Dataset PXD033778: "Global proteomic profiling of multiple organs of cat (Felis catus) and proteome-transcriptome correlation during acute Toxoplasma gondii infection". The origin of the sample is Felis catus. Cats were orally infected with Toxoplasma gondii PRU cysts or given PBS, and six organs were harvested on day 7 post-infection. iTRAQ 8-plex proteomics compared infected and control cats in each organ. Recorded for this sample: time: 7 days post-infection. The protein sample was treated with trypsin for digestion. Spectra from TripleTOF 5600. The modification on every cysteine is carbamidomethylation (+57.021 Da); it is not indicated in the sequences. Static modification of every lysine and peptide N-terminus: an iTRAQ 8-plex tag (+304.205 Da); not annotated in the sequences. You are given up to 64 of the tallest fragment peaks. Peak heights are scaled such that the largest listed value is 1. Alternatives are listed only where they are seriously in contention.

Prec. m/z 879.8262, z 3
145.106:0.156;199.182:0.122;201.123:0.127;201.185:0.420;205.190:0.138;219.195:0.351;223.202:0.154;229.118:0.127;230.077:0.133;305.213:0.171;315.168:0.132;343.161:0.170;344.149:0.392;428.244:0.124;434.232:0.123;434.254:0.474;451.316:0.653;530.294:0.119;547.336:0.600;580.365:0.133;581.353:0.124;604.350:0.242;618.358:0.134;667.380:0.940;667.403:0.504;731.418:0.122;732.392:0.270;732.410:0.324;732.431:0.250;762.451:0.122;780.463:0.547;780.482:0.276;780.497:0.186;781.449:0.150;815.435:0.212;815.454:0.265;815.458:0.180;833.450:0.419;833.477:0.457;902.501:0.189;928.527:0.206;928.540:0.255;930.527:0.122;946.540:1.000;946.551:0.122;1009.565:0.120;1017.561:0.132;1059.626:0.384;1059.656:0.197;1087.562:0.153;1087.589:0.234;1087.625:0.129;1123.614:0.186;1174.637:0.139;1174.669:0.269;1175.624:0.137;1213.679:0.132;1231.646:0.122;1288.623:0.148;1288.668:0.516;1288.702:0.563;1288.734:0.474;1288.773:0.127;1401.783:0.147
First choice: ELGQTLIDGGILDDIISEK 0.99
Calculated monoisotopic mass: 2636.4734 Da
Matched intensity: 40%
Bond coverage: 15 of 18
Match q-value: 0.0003
From protein: Utrophin (UTRN, A0ABI7X2K6)
Observed mass: 2636.457 Da
Residues the ladder does not order: D13-I15
Interpreted peaks: 451.316 y1, 580.365 y2, 667.403 y3, 780.482 y4, 1123.614 y7, 1017.561 y16++, 434.254 b1, 547.336 b2, 604.350 b3, 732.410 b4, 833.477 b5, 946.551 b6, 1059.626 b7, 1174.669 b8, 1288.702 b10, 1401.783 b11, 762.451 y4-H2O, 815.458 b5-H2O, 928.540 b6-H2O, 1213.679 b9-H2O, 230.077 DGG internal, 343.161 IDGG internal, 305.213 cleaved tag